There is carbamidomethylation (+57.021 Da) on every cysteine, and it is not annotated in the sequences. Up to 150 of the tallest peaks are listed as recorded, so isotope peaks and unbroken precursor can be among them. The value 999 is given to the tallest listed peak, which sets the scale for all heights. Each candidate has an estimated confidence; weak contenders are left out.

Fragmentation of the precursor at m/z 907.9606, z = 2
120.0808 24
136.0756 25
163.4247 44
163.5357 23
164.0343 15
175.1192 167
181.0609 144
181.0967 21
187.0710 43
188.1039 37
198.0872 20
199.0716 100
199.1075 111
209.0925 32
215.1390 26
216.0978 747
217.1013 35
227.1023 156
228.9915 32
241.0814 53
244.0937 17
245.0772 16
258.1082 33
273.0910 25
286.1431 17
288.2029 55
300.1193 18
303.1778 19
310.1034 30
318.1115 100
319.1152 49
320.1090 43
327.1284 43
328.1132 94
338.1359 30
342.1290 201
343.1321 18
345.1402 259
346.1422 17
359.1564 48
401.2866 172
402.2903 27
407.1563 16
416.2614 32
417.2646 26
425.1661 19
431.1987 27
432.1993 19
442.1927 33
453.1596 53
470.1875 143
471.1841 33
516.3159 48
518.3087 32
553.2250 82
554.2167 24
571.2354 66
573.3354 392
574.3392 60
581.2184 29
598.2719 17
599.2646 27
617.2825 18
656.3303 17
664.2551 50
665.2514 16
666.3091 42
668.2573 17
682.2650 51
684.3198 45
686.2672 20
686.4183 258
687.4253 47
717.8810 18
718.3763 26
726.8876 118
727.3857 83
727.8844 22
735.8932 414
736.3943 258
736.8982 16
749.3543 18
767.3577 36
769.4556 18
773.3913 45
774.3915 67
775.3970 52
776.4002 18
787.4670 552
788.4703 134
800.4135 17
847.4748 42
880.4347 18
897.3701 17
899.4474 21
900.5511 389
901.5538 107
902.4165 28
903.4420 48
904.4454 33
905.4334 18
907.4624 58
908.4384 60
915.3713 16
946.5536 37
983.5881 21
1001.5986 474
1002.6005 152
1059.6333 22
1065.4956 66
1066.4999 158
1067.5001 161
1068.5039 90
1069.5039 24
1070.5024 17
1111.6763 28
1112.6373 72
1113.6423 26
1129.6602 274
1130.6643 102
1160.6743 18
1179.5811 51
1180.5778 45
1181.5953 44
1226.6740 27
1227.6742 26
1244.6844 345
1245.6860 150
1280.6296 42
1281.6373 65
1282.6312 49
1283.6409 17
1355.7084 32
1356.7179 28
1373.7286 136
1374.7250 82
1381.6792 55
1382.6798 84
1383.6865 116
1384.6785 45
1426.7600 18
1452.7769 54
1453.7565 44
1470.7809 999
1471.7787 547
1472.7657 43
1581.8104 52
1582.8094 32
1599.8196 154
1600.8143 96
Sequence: unidentified

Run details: Sample details: organism: Metallosphaera javensis; material: whole cells; treatment: none (host monoculture). The sample was digested using trypsin. Instrument used: Orbitrap Exploris 480. Fragmentation used: HCD.